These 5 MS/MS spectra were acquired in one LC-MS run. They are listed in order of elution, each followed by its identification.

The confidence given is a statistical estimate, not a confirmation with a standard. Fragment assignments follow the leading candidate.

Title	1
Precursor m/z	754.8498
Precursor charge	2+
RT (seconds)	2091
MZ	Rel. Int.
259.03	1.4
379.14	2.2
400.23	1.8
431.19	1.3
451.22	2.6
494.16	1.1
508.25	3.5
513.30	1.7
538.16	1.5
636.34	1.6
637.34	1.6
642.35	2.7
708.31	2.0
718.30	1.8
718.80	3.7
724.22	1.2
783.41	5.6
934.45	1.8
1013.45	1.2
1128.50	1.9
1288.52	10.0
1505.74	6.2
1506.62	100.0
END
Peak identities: 400.23 -> y3, 513.30 -> y4, 642.35 -> y5, 934.45 -> y7, 431.19 -> b4
Best candidate: MLADGSYEELPQR (confidence 0.90)
Formula: C64H101N17O23S
Order not shown by the fragments: M1-D4, G5-S6, Y7-E8, P11-R13
Another precursor seems to contribute: AFC(+57.02)DDDFKGFER (2+, m/z 753.81): 379.14 -> b3, 451.22 -> y3, 494.16 -> b4, 636.34 -> y5, 783.41 -> y6, 1013.45 -> y8

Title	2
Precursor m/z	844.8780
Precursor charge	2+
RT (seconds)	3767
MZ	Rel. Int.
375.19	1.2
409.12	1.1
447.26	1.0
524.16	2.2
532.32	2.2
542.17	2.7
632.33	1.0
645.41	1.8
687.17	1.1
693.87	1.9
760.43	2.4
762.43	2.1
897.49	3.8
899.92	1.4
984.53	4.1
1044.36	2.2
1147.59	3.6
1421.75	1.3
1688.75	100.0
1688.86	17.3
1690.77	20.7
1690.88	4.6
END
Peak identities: 532.32 -> y4, 645.41 -> y5, 760.43 -> y6, 897.49 -> y7, 984.53 -> y8, 1147.59 -> y9, 542.17 -> b5, 1044.36 -> b9, 524.16 -> b5-H2O, 1688.75 -> parent
Best candidate: (-17.03)-QADEDYSHDLMLLR (confidence 0.90)
Formula: C72H109N19O26S
Order not shown by the fragments: Q1-D5, M11-R14

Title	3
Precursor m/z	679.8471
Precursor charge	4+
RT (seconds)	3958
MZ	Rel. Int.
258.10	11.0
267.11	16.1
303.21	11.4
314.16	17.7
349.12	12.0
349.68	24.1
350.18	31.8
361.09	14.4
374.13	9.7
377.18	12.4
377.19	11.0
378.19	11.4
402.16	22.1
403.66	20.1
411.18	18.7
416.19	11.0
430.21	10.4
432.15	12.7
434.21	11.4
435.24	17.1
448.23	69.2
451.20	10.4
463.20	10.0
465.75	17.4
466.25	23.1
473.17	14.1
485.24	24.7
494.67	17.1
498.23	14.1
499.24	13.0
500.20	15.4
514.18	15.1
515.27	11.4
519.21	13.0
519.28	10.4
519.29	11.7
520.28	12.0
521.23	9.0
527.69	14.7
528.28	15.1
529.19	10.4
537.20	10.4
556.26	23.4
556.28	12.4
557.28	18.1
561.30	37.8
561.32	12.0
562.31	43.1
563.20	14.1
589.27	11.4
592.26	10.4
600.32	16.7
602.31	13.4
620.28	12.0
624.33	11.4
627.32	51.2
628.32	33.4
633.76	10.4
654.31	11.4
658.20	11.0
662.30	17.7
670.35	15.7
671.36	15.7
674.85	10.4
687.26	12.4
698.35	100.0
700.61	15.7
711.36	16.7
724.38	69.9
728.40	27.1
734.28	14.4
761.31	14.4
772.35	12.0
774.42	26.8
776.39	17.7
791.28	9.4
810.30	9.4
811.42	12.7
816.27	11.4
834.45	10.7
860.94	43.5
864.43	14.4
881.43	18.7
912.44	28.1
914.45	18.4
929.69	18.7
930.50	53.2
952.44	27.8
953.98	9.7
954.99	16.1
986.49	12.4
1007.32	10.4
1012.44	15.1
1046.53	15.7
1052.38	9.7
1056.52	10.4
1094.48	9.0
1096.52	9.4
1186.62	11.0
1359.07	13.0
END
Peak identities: 303.21 -> y2, 519.29 -> y4, 930.50 -> y9, 465.75 -> y9++, 602.31 -> y11++, 711.36 -> y13++, 485.24 -> b5, 556.28 -> b6, 627.32 -> b7, 314.16 -> b7++, 698.35 -> b8, 349.68 -> b8++, 811.42 -> b9, 499.24 -> b11++, 674.85 -> b15-H2O++, 528.28 -> a6
Best candidate: RAADAAAAIGEGLQAFC(+57.02)IPGSVADTRK (confidence 0.90)
Formula: C115H190N36O38S
Order not shown by the fragments: R1-A5, G10-E11, G12-Q14, A15-F16, C17-I18, P19-A23, D24-T25, R26-K27

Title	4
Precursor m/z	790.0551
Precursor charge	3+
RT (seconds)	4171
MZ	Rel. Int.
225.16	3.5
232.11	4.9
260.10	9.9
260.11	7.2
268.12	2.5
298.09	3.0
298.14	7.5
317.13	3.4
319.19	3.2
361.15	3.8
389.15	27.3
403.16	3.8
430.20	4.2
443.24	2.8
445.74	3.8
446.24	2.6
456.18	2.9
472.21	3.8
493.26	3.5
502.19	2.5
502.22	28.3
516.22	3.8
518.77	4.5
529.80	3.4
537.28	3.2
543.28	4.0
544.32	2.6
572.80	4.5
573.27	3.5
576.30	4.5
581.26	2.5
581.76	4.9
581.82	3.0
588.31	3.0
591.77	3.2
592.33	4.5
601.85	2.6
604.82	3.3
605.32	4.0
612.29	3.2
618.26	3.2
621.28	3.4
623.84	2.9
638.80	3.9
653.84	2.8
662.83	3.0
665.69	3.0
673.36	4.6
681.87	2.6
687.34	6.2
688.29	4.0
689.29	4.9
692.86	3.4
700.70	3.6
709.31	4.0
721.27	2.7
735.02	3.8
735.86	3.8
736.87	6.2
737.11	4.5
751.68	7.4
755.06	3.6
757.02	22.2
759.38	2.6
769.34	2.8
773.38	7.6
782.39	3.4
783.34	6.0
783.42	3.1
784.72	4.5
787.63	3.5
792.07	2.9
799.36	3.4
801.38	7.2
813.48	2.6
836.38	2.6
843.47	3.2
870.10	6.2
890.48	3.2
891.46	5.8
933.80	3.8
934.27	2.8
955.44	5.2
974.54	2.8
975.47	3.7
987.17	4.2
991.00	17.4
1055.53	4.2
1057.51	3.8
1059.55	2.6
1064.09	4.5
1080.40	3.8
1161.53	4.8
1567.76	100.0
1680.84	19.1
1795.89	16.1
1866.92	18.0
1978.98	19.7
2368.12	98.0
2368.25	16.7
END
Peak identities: 836.38 -> y7, 1161.53 -> y10, 581.26 -> y10++, 687.34 -> y12++, 735.86 -> y13++, 1567.76 -> y14, 1680.84 -> y15, 1795.89 -> y16, 1866.92 -> y17, 757.02 -> y20+++, 260.11 -> b2, 389.15 -> b3, 502.22 -> b4, 573.27 -> b5, 688.29 -> b6, 801.38 -> b7, 232.11 -> a2, 361.15 -> a3, 773.38 -> a7, 2368.12 -> parent, 403.16 -> internal C(+57.02)EL, 544.32 -> internal PPVLH
Best candidate: VC(+57.02)ELADIPPVLHMGSC(+57.02)VDISR (confidence 0.99)
Formula: C100H166N28O32S3
Order not shown by the fragments: V10-L11, H12-G14, S15-R21

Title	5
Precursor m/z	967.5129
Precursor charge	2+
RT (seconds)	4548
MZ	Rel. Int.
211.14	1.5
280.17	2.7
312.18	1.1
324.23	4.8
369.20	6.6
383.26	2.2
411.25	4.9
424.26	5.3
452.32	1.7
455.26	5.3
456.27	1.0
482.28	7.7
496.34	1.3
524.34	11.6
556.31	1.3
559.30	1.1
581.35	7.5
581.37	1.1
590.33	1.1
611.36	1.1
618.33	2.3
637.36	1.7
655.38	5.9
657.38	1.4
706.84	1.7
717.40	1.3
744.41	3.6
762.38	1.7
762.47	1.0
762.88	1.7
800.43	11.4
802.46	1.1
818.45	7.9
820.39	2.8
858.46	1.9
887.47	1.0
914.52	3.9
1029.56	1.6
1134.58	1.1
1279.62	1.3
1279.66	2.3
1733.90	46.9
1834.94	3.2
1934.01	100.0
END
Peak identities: 369.20 -> y3, 482.28 -> y4, 581.35 -> y5, 744.41 -> y6, 914.52 -> y8, 1029.56 -> y9, 1279.66 -> y11, 762.38 -> y13++, 1733.90 -> y15, 1834.94 -> y16, 411.25 -> b4, 524.34 -> b5, 655.38 -> b6, 818.45 -> b7, 858.46 -> y15-H2O++, 280.17 -> b3-H2O, 637.36 -> b6-H2O, 800.43 -> b7-H2O, 887.47 -> b8-H2O, 383.26 -> a4, 496.34 -> a5, 1934.01 -> parent, 324.23 -> internal PLL, 618.33 -> internal PLLMY, 762.88 -> y13++ iso1
Best candidate: VTPLLMYSDLGYVIHGR (confidence 0.99)
Formula: C89H140N22O24S
Order not shown by the fragments: P3-L4, L10-G11, H15-R17

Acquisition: Protease: trypsin.